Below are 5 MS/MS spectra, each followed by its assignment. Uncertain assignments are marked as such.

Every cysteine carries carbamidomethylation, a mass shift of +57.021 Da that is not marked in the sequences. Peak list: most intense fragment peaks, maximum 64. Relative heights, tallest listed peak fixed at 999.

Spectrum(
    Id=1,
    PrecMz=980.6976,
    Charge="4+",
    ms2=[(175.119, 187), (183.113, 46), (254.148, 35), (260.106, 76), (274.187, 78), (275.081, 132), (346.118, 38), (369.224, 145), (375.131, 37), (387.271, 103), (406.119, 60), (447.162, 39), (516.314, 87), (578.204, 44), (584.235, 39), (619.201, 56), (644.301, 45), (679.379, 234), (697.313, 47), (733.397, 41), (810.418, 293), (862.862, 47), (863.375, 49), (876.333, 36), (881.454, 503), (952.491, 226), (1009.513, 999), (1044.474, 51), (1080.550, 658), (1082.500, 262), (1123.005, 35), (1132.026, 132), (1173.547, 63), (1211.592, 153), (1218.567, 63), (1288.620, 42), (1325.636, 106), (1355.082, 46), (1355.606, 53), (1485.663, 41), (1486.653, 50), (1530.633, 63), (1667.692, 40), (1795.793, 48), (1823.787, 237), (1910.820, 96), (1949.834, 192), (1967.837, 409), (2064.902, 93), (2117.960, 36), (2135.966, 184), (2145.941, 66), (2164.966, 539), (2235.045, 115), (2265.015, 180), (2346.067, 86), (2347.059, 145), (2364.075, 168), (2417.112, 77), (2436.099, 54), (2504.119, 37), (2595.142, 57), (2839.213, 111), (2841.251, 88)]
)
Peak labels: 175.119 [y1], 274.187 [y2], 387.271 [y3], 516.314 [y4], 679.379 [y5], 810.418 [y6], 881.454 [y7], 952.491 [y8], 1009.513 [y9], 1080.550 [y10], 1211.592 [y11], 1325.636 [y12], 1485.663 [y13], 260.106 [b2], 375.131 [b3], 619.201 [b5], 876.333 [b7], 1530.633 [b13], 1667.692 [b14], 862.862 [b15++], 1823.787 [b16], 1910.820 [b17], 1967.837 [b18], 2064.902 [b19], 1132.026 [b21++], 2364.075 [b22], 2595.142 [b24], 2235.045 [y22-H2O], 1949.834 [b18-H2O], 2145.941 [b20-H2O], 1123.005 [b21-H2O++], 2346.067 [b22-H2O], 2347.059 [b22-NH3], 1173.547 [b22-H2O++], 2417.112 [b23-H2O], 1795.793 [a16], 254.148 [internal GPV], 275.081 [internal CN], 346.118 [internal ACN], 406.119 [internal CNM], 447.162 [internal TACN]
Likeliest peptide: VCDEDKESTFGYVHGVSGPVVTACNMAGAAMYELVR
ID confidence: 99%
Could also be: n/a
PTMs: only the fixed ones; Backbone bonds with an ion: 26 of 35; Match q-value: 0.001; Protein: V-type proton ATPase catalytic subunit A (Atp6v1a, G3H066); Neutral mass: 3918.761 Da

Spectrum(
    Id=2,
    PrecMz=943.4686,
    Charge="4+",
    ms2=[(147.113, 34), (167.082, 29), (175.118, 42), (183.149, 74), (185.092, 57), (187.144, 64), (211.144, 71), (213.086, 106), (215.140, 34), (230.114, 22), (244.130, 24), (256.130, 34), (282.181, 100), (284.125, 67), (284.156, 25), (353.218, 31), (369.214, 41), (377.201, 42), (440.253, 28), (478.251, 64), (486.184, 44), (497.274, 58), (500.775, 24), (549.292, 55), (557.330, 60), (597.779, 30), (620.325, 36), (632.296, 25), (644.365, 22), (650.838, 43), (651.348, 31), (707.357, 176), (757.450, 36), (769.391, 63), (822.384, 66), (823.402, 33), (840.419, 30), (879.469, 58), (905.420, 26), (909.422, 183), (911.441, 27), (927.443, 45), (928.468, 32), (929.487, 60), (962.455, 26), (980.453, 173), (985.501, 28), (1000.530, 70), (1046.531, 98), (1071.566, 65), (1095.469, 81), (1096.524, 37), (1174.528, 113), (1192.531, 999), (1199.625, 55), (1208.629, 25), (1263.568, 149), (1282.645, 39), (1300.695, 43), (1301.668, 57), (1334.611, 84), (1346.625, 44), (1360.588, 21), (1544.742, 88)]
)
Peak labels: 147.113 [y1], 377.201 [y3], 478.251 [y4], 549.292 [y5], 620.325 [y6], 707.357 [y7], 822.384 [y8], 909.422 [y9], 980.453 [y10], 1095.469 [y11], 1192.531 [y12], 1263.568 [y13], 632.296 [y13++], 1334.611 [y14], 1544.742 [y16], 215.140 [b2], 557.330 [b5], 644.365 [b6], 757.450 [b7], 929.487 [b9], 1000.530 [b10], 500.775 [b10++], 1071.566 [b11], 1199.625 [b12], 1300.695 [b13], 650.838 [b13++], 962.455 [y10-H2O], 1174.528 [y12-H2O], 440.253 [b4-H2O], 1282.645 [b13-H2O], 769.391 [b16-H2O++], 187.144 [a2], 167.082 [internal PS-H2O], 183.149 [internal PL-CO], 185.092 [internal PS], 211.144 [internal PL], 213.086 [internal PD], 230.114 [internal QT], 244.130 [internal DK], 256.130 [internal PSA], 282.181 [internal PLA], 284.125 [internal APD], 353.218 [internal PLAA], 369.214 [internal PSAL], 486.184 [internal PDASD], 497.274 [internal PSALQ]
Likeliest peptide: TLDKVSLGDAAQTPSALQGSQASPLAAPDASDSAATTEK
ID confidence: 99%
Could also be: n/a
PTMs: none; Backbone bonds with an ion: 23 of 38; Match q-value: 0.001; Neutral mass: 3769.845 Da

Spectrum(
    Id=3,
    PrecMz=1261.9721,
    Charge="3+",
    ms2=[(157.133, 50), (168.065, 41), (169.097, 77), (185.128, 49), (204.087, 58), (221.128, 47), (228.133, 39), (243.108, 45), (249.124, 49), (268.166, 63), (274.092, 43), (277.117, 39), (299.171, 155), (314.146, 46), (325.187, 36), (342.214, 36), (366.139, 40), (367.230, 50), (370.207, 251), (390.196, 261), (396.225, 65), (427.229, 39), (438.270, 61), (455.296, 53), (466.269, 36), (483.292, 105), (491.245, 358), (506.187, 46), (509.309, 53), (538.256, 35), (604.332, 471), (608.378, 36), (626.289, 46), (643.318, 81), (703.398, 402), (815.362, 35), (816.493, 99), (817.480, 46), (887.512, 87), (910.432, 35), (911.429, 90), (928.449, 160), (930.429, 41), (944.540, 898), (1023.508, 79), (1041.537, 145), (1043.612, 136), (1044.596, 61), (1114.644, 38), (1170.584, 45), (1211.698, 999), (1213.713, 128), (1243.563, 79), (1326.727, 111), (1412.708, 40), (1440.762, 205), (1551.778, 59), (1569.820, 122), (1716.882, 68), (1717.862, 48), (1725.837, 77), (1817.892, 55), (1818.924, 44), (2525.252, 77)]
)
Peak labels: 390.196 [y4], 491.245 [y5], 604.332 [y6], 703.398 [y7], 887.512 [y9], 944.540 [y10], 1043.612 [y11], 1114.644 [y12], 1211.698 [y13], 1326.727 [y14], 1440.762 [y15], 1569.820 [y16], 1716.882 [y17], 185.128 [b2], 299.171 [b3], 370.207 [b4], 483.292 [b5], 643.318 [b6], 466.269 [b5-NH3], 626.289 [b6-NH3], 157.133 [a2], 342.214 [a4], 455.296 [a5], 169.097 [internal PA], 221.128 [internal TF-CO], 228.133 [internal LN], 243.108 [internal NQ], 249.124 [internal TF], 268.166 [internal PAV], 277.117 [internal FE], 314.146 [internal NQA], 325.187 [internal PAVG], 396.225 [internal PAVGA], 427.229 [internal LNQA], 506.187 [internal FEND], 509.309 [internal PAVGAI]
Likeliest peptide: ALNALCNGLIEELNQALETFENDPAVGAIVLTGGEK
ID confidence: 99%
Could also be: n/a
PTMs: only the fixed ones; Backbone bonds with an ion: 18 of 35; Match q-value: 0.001; Neutral mass: 3782.894 Da

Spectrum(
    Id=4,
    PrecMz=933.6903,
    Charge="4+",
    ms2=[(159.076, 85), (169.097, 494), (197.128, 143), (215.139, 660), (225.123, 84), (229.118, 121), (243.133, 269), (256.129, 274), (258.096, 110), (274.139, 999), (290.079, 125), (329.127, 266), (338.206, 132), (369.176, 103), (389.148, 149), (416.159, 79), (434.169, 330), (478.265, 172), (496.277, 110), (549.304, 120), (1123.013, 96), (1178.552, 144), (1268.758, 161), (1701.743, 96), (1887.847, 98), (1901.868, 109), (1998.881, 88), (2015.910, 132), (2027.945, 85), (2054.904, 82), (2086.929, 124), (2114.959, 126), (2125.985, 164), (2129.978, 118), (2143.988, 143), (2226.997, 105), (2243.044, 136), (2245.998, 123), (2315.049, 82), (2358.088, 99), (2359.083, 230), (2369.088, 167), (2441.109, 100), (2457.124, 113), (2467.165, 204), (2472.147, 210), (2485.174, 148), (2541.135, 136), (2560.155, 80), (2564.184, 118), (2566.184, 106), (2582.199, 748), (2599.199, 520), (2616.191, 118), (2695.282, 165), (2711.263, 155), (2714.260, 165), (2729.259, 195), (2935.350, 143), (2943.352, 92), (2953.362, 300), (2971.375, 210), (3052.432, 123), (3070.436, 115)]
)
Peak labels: 274.139 [y3], 434.169 [y4], 2616.191 [y24], 243.133 [b2], 2143.988 [b20], 2485.174 [b23], 2971.375 [b28], 3070.436 [b29], 159.076 [y2-H2O], 256.129 [y3-H2O], 416.159 [y4-H2O], 2599.199 [y24-NH3], 225.123 [b2-H2O], 338.206 [b3-H2O], 496.277 [b5-H2O], 2125.985 [b20-H2O], 2467.165 [b23-H2O], 2582.199 [b24-H2O], 2695.282 [b25-H2O], 2953.362 [b28-H2O], 3052.432 [b29-H2O], 215.139 [a2], 169.097 [internal PA], 229.118 [internal DI], 290.079 [internal EC], 329.127 [internal CPA], 389.148 [internal VEC]
Likeliest peptide: EILGTAQSVGCNVDGRHPHDIIDDINSGVVECPAS
ID confidence: 60%
Could also be: n/a
Neutral mass: 3730.732 Da

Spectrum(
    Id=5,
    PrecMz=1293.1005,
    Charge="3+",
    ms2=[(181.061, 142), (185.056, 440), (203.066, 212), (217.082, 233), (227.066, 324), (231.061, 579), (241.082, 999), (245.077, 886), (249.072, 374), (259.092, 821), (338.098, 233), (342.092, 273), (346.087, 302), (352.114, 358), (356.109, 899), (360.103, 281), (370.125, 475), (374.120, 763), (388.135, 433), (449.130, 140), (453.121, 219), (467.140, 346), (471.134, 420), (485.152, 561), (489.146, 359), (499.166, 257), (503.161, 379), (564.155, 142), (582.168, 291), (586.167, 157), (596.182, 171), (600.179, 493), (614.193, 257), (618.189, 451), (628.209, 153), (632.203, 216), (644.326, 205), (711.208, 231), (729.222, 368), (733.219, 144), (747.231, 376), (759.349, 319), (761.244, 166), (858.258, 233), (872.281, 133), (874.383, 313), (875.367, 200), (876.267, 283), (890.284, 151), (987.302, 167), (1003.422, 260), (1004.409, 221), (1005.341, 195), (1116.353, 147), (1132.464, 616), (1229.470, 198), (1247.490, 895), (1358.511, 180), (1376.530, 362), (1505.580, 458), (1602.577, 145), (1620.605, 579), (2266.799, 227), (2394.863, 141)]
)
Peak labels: 644.326 [b5], 759.349 [b6], 874.383 [b7], 1003.422 [b8], 1132.464 [b9], 1247.490 [b10], 1376.530 [b11], 1505.580 [b12], 1620.605 [b13], 2394.863 [b19], 245.077 [y2-H2O], 360.103 [y3-H2O], 346.087 [internal DDD], 356.109 [internal EED-H2O], 370.125 [internal EEE-H2O], 374.120 [internal EED], 388.135 [internal EEE], 489.146 [internal EEDD], 503.161 [internal EEED]
Likeliest peptide: KKEEEDDEEDEEDEEEEEEEEDEDEEDDDDE
ID confidence: 90%
Could also be: n/a
PTMs: none; Backbone bonds with an ion: 10 of 30; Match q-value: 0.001; Protein: Uncharacterized protein (I79_014560, G3HUF0); Neutral mass: 3876.280 Da

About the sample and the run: Sample origin: Cricetulus griseus. The digestion used trypsin. Recorded on Q Exactive HF. Charge deconvolution was applied to those fragments whose charge was readable.